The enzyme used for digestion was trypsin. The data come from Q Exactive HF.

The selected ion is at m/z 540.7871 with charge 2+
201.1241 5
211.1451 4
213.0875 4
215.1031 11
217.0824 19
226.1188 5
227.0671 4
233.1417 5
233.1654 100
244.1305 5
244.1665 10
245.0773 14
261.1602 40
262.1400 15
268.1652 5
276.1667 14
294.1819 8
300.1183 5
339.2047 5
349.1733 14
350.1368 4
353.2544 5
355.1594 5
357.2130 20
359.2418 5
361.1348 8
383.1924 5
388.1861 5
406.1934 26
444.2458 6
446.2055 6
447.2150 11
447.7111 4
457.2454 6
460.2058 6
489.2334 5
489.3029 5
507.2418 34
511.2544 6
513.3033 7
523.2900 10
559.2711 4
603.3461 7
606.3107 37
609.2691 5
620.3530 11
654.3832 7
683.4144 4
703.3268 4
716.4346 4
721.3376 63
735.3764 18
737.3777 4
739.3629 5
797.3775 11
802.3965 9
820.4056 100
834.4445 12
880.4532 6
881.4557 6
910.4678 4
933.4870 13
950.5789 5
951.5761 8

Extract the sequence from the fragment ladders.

Precursor m/z 540.7871, charge 2+, neutral mass 1079.560 Da.

The y ions, taken from the C-terminus, build up from water plus a proton (19.018):
y2 262.1400: +243.1222 = a gap that may be D + K, or R + S (this step gives no order)
y3 349.1733: +87.0333 = S
y4 406.1934: +57.0201 = G
y5 507.2418: +101.0484 = T
y6 606.3107: +99.0689 = V
y7 721.3376: +115.0269 = D
y8 820.4056: +99.0680 = V
y9 933.4870: +113.0814 = L/I
Remainder from the last y ion to MH+: 147.08 = F

Sequence with mass gaps: FLVDVTGS[gap 243.1222]. Each L may be isoleucine.

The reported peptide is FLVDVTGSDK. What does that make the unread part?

243.1222 = DK (calculated 243.122)
Whole peptide: calculated 1079.550 Da, measured 1079.560.

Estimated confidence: good
Ions assigned: int(VT) at 201.12; int(VD) at 215.10; a2 at 233.17; y2-H2O at 244.13; b2 at 261.16; y2 at 262.14; y3 at 349.17; int(TGSD) at 361.13; y4-H2O at 388.19; y4 at 406.19; b4-H2O at 457.25; y5-H2O at 489.23; y5 at 507.24; y6 at 606.31; y7-H2O at 703.33; y7 at 721.34; y8-H2O at 802.40; y8 at 820.41; y9 at 933.49